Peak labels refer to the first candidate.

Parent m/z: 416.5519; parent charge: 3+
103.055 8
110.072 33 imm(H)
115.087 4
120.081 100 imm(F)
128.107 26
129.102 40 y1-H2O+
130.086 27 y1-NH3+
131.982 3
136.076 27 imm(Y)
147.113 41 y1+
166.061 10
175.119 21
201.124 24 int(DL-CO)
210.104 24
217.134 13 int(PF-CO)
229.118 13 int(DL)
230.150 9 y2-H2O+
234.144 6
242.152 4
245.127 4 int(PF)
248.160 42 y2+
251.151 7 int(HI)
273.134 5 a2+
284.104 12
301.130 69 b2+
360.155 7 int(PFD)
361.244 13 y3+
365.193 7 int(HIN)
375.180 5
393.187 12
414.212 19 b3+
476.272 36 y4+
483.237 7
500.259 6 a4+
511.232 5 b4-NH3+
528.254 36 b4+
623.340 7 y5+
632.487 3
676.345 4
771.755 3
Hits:
1) YHINPFDLTK (0.99)
Molecular formula: C59H86N14O16
Precursor mass error: -0.6 ppm
Measured neutral mass: 1246.634 Da
Residues whose order the peaks leave open: Y1-H2

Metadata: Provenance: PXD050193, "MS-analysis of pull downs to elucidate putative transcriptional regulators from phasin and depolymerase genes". Sample from Cupriavidus necator H16. The sample: strain: Re2058/pCB113 (derived from H16); material: promoter pull-down eluate from crude protein extract; medium: mineral salts medium with canola oil and urea; treatment: promoter DNA pull-down. The proteins were cleaved with trypsin. Instrument for these spectra: Q Exactive HF. The software merged each recognised isotope cluster into one peak at charge 1.